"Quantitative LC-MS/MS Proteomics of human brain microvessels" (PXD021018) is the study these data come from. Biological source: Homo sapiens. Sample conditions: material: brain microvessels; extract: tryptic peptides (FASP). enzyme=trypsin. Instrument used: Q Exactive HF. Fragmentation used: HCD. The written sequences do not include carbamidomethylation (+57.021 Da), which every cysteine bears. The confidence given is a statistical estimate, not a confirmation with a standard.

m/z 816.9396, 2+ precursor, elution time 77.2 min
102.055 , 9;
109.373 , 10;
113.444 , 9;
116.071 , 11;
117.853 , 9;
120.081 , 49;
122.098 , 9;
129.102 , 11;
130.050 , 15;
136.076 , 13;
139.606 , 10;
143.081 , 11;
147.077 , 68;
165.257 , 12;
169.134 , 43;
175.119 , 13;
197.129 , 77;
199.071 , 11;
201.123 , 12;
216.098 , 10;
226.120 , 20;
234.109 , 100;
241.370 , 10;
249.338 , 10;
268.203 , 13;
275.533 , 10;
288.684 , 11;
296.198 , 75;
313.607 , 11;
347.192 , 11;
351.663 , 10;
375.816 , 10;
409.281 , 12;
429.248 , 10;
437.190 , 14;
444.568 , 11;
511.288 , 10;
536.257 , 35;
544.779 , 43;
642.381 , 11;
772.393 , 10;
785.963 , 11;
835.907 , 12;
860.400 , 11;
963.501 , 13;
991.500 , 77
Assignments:
mz,ion
130.050,y1-NH3
147.077,y1
169.134,PV-CO internal
197.129,PV internal
201.123,IS internal
216.098,y2-H2O
234.109,y2
296.198,PVV internal
347.192,y3
409.281,IPVV internal
437.190,b4
536.257,b5
544.779,b11²⁺
642.381,y6
860.400,b9-H2O
963.501,a10
991.500,b10
Peptide candidates:
#1 NGQHVASSPIPVVISQ (strong, 90%)
Elemental formula: C71H117N21O23; Calculated monoisotopic mass: 1631.8631 Da; Precursor mass error: +0.9 ppm; Intensity explained: 64%; Bonds covered: 7 of 15; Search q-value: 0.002; From protein: Filamin-A (FLNA, P21333); Location: 2026-2041; Cleavage: one end was not made by the enzyme